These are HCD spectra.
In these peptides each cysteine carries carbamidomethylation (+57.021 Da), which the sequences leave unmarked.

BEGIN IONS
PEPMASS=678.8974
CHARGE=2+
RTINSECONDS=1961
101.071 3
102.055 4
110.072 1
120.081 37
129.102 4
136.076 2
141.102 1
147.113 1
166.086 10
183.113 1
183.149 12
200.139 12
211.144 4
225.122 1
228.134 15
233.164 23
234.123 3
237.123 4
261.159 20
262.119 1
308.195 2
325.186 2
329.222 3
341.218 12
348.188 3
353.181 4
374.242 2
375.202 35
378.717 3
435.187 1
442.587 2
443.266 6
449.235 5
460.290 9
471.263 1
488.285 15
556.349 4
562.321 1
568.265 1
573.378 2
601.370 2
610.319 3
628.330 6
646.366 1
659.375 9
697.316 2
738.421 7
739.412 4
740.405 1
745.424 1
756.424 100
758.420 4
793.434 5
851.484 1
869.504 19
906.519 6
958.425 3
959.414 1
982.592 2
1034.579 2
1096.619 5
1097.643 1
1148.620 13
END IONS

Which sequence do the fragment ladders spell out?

In neutral form, the 2+ precursor at m/z 678.8974 has a mass of 1355.780 Da.

y ladder, starting at 19.018 for water plus a proton, read from the C-terminus:
y1 147.113: +128.095 = K
y3 348.188: +201.075 = perhaps N + S (order unknown)
y4 449.235: +101.047 = T
y5 562.321: +113.086 = L/I
y6 659.375: +97.054 = P
y7 756.424: +97.049 = P
y8 869.504: +113.080 = L/I
y9 982.592: +113.088 = L/I
The gap from the last y ion to the whole peptide (MH+) is 374.20, which corresponds to a stretch of undetermined residues

Take a proton (1.007) as the start and read the b series from the N-terminus:
b2 261.159: +260.152 = perhaps F + L/I (order unknown)
b3 375.202: +114.043 = N
b4 488.285: +113.083 = L/I
b5 601.370: +113.085 = L/I

Together the steps give {260.152}NLLPPLT{201.075}K, with each open stretch written as its mass. I and L are not distinguished.

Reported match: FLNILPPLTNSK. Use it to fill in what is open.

Gap 260.152 -> FL (260.152)
Gap 201.075 -> NS (201.075)
Its calculated mass is 1355.781 Da, and the precursor gives 1355.780.

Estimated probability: 0.99
Fragment ions: 756.424 y7; 120.081 immonium F; 375.202 b3; 233.164 a2; 261.159 b2; 869.504 y8; 488.285 b4; 228.134 internal-LN; 183.149 internal-LP-CO; 200.139 internal-LN-CO; 341.218 internal-LNI; 460.290 a4; 659.375 y6; 449.235 y4; 211.144 internal-LP; 129.102 y1-H2O; 378.717 y7++; 348.188 y3; 610.319 internal-PPLTNS; 573.378 a5; 982.592 y9; 601.370 b5; 308.195 internal-LPP; 562.321 y5; 471.263 b4-NH3; 147.113 y1